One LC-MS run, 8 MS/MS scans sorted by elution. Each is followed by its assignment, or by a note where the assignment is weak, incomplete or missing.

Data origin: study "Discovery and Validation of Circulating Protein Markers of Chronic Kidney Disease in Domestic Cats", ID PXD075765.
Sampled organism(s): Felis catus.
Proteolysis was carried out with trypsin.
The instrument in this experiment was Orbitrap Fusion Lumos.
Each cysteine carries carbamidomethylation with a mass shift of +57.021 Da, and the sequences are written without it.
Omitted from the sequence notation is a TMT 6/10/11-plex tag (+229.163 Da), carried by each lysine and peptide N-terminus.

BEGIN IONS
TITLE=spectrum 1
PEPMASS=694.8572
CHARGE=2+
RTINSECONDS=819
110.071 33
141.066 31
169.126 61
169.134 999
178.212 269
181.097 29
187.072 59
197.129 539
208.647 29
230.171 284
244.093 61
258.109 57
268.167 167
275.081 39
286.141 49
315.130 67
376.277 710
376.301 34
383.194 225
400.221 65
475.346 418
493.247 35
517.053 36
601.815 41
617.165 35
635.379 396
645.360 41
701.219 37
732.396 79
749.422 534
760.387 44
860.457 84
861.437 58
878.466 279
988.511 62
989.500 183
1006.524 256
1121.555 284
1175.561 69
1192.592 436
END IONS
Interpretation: no reliable match
Precursor neutral mass: 1387.700 Da

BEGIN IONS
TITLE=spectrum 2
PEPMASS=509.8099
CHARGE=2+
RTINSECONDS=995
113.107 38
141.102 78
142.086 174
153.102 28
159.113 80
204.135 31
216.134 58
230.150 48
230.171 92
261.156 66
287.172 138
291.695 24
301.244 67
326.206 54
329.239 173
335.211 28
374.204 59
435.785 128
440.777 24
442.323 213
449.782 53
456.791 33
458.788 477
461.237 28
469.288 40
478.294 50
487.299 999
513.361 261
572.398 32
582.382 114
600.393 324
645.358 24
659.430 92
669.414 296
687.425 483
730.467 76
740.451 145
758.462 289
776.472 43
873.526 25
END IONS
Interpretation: unidentified
Precursor neutral mass: 1017.605 Da

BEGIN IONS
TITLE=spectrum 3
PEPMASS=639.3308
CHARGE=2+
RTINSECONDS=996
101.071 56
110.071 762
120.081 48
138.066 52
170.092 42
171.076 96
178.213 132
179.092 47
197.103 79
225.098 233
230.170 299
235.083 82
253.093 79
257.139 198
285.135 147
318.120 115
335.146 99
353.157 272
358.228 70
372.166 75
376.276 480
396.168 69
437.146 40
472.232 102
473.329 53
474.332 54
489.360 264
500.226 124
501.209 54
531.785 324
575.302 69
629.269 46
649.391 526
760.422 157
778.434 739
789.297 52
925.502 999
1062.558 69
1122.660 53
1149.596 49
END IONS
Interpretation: no confident match
Precursor neutral mass: 1276.647 Da

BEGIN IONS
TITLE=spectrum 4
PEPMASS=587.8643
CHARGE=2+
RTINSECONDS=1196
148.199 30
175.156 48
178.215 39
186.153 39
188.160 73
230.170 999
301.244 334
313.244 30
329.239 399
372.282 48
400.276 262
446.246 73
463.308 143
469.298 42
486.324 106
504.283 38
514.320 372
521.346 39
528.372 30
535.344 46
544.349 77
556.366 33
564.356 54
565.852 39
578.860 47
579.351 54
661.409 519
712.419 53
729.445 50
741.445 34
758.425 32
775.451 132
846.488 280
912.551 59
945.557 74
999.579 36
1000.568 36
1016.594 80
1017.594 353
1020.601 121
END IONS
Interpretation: VANPTKS (0.95)
Precursor error: +1.5 ppm
Explained intensity: 73%
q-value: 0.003
Protein match: Serpin domain-containing protein (SERPIND1, A0ABI8AET7)
Precursor neutral mass: 1173.714 Da
What each peak is: 230.170 intact tag, 301.244 a1, 329.239 b1, 372.282 a2, 400.276 b2, 463.308 y2, 486.324 a3, 514.320 b3, 535.344 b6++, 556.366 internal-PTK, 564.356 y3, 578.860 parent-H2O++, 579.351 parent-NH3++, 661.409 y4, 712.419 b5, 758.425 y5-NH3, 775.451 y5, 846.488 y6

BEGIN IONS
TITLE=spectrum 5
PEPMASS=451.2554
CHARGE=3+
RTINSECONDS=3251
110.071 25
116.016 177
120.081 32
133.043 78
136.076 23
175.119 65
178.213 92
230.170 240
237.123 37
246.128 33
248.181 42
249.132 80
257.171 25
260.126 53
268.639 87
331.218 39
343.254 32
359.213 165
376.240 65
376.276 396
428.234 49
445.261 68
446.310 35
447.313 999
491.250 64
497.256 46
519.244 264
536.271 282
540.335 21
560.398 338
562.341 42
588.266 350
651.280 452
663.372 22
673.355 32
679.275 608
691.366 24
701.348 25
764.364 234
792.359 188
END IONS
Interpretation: ECCLIAK (0.95)
Precursor error: +2.8 ppm
Explained intensity: 69%
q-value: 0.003
Protein match: Complement C5 (C5, A0ABI7X0N2)
Precursor neutral mass: 1350.744 Da
What each peak is: 133.043 Imm-C(cam), 230.170 intact tag, 331.218 a1, 359.213 b1, 376.276 y1, 447.313 y2, 491.250 a2, 519.244 b2, 560.398 y3, 651.280 a3, 679.275 b3, 764.364 a4, 792.359 b4

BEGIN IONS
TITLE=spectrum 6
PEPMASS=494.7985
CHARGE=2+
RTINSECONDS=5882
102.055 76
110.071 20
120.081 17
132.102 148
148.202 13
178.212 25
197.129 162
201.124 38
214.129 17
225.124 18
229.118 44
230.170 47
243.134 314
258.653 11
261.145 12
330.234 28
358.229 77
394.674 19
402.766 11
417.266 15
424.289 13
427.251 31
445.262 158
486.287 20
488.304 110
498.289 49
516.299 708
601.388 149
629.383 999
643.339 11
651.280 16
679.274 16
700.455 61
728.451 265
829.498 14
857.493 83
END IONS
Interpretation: unassigned
Precursor neutral mass: 987.582 Da

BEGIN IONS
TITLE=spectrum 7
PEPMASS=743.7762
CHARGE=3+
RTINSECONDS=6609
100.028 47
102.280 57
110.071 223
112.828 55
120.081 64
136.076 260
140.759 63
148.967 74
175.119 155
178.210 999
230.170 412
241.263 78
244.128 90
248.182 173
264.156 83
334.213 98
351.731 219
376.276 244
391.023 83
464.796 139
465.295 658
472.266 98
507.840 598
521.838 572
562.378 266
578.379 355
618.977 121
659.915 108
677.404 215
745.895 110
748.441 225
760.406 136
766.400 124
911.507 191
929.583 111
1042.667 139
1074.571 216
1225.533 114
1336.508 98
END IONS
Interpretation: unidentified
Precursor neutral mass: 2228.307 Da

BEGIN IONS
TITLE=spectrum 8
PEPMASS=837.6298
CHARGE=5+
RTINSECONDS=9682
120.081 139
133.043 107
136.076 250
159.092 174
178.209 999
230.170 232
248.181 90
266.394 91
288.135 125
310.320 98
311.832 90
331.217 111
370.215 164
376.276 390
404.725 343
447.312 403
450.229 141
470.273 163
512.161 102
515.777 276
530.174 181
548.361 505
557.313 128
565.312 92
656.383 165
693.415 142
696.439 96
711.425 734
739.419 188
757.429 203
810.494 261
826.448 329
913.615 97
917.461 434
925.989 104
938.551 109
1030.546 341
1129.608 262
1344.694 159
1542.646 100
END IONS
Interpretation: TPEVTCLVVDLGPDDSDVQITWFVDNTQVYTAK (0.90)
Precursor error: +1.2 ppm
Explained intensity: 61%
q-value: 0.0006
Precursor neutral mass: 4183.113 Da
What each peak is: 120.081 Imm-F, 133.043 Imm-C(cam), 136.076 Imm-Y, 159.092 Imm-W, 230.170 intact tag, 288.135 internal-TW, 331.217 b1, 376.276 y1, 447.312 y2, 530.174 internal-PDDSD, 548.361 y3, 557.313 b3, 656.383 b4, 693.415 y4-H2O, 711.425 y4, 739.419 b5-H2O, 757.429 b5, 810.494 y5, 917.461 b6, 938.551 y6, 1030.546 b7, 1129.608 b8